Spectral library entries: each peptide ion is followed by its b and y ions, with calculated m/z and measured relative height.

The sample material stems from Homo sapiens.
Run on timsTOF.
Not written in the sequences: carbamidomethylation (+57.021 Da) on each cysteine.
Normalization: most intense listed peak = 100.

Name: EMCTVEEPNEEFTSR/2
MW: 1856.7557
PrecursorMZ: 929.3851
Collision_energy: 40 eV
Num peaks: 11
363.20 100 y3
421.12 50 b3
621.24 39 b5
639.31 56 y5
750.28 69 b6
879.32 42 b7
979.45 91 y8
1108.49 93 y9
1237.53 52 y10
1336.60 30 y11
1437.65 25 y12

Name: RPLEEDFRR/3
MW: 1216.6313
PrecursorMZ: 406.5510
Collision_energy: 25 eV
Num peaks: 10
239.65 100 y3^2
367.25 51 b3
496.29 38 b4
531.27 64 y8^2
625.33 44 b5
722.36 68 y5
740.36 75 b6
851.40 36 y6
887.43 20 b7
1061.54 30 y8

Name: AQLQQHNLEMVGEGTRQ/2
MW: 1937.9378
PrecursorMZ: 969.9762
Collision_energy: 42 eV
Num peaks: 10
441.25 100 b4
461.25 74 y4
647.31 89 y6
706.36 76 b6
933.49 52 b8
1006.46 42 y9
1062.53 79 b9
1233.59 58 y11
1292.64 48 b11
1370.65 72 y12